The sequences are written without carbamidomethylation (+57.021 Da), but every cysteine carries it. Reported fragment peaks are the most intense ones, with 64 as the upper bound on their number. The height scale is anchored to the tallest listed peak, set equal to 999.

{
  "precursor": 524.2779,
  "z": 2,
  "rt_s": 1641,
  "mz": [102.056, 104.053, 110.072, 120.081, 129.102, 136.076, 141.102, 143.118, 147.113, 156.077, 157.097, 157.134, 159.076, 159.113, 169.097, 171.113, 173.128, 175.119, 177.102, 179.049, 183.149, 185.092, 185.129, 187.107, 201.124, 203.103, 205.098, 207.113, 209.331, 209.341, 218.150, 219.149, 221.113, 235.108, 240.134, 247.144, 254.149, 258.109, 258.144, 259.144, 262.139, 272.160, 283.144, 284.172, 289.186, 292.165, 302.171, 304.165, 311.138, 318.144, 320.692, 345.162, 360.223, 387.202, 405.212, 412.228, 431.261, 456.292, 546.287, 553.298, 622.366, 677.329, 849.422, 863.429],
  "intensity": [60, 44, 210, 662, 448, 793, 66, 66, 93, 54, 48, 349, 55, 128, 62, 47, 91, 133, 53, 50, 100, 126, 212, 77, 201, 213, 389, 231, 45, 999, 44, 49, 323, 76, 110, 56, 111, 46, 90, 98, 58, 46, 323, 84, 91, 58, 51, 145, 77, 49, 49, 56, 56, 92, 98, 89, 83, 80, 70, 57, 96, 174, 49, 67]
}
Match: LASVMDAAAAK
Match probability: 0.99
Mods: none
Chemical formula: C44H78N12O15S
Precursor mass error: -1.7 ppm
Matched intensity: 23%
Cleavages seen: 9 of 10
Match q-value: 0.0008
Precursor neutral mass: 1046.541 Da
Stretches of unproven order: L1-A2
Assigned peaks:
* 129.102 = y(1)-18
* 157.134 = a(2)
* 185.129 = b(2)
* 201.124 = y(2)-17
* 677.329 = y(7)
* 254.149 = b(3)-18
* 147.113 = y(1)
* 289.186 = y(3)
* 431.261 = y(5)
* 546.287 = y(6)
* 863.429 = y(9)
* 360.223 = y(4)
* 272.160 = b(3)
* 218.150 = y(2)
* 104.053 = M immonium

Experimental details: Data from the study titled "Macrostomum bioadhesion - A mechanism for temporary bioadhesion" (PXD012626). The analysed material came from Macrostomum lignano. Footprint, tail tissue or PNA pull-down proteins reduced (DTT), alkylated (iodoacetamide), digested with trypsin, chymotrypsin, V8, LysC or LysN, ZipTip C18 cleanup; nano-HPLC C18 column coupled to Q Exactive. The sample: strain: DV1. Peptides were produced with trypsin as the protease. Peptides were fragmented with HCD and the spectra were recorded on Q Exactive.